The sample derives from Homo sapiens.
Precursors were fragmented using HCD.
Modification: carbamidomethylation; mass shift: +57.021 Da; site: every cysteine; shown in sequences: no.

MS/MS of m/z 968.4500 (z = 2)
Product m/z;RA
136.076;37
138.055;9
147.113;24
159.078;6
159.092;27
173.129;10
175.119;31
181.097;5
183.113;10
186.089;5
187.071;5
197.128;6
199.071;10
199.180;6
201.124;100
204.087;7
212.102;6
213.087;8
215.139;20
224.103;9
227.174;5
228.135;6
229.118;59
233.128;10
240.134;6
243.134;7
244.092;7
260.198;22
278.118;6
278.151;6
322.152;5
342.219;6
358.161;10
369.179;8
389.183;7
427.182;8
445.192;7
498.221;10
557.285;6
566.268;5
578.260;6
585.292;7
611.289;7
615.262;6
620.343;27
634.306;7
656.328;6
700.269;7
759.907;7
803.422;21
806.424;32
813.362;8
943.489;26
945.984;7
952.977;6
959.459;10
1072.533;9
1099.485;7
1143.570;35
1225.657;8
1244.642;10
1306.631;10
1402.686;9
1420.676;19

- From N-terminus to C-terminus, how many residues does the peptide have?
  The peptide is 16 residues long.

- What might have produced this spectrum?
  N[Deamidated]IESANYAEHWCSLLK
Confidence: 0.99

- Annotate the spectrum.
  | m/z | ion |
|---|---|
| 147.113 | y1 |
| 260.198 | y2 |
| 620.343 | y5 |
| 806.424 | y6 |
| 943.489 | y7 |
| 1072.533 | y8 |
| 1143.570 | y9 |
| 1306.631 | y10 |
| 1420.676 | y11 |
| 229.118 | b2 |
| 358.161 | b3 |
| 445.192 | b4 |
| 427.182 | b4-18 |
| 498.221 | b5-18 |
| 201.124 | a2 |
| 959.459 | parent-18^2 |
| 159.078 | int. SA |
| 186.089 | int. AN |
| 199.180 | int. LL-28 |
| 215.139 | int. IE-28 |
| 227.174 | int. LL |
| 243.134 | int. IE |
| 136.076 | Y immonium |
| 159.092 | W immonium |

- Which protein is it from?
  Mucin-2 (MUC2, Q02817), residues 577 to 592.

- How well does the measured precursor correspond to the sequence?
  Calc. m/z 968.4489, error +1.1 ppm.

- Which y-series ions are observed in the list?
  y1, y2, y5, y6, y7, y8, y9, y10 and y11.

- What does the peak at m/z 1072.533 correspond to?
  You are looking at y8 at m/z 1072.533, which corresponds to the last 8 residues (EHWCSLLK), charge 1+.